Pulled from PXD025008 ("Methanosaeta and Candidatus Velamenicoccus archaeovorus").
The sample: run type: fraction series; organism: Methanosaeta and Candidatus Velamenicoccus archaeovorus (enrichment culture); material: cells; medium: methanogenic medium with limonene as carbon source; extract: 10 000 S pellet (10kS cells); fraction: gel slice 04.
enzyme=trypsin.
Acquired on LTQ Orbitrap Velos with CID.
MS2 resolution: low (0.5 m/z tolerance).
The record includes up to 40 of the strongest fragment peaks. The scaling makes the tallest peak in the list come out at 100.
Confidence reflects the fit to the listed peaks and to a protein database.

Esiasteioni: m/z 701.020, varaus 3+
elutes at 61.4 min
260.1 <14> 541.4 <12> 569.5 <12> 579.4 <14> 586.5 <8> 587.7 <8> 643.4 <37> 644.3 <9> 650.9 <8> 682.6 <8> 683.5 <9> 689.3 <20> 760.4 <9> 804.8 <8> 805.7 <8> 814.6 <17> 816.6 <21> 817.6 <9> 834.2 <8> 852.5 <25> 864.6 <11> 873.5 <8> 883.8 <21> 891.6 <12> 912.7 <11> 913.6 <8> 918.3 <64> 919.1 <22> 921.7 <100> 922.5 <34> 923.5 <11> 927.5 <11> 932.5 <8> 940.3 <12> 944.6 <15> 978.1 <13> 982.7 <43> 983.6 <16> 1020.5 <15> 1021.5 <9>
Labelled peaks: 260.1 is y2+; 816.6 is y7+; 944.6 is y8+; 541.4 is y9++; 852.5 is y14++; 918.3 is y15++; 982.7 is y16++; 760.4 is b6+; 873.5 is b7+; 1020.5 is b8+; 579.4 is b9++; 643.4 is b10++; 814.6 is b13++; 921.7 is b15++; 978.1 is b16++; 927.5 is y8-NH3+; 817.6 is y7+ M+1; 1021.5 is b8+ M+1
Best hit: HEMAQYLFHQITQVDLK
Confidence in the match: 0.99
PTMs: none
Formula: C95H145N25O27S
Calculated monoisotopic mass: 2100.0462 Da
Bond coverage: 11 of 16
Observed mass: 2100.038 Da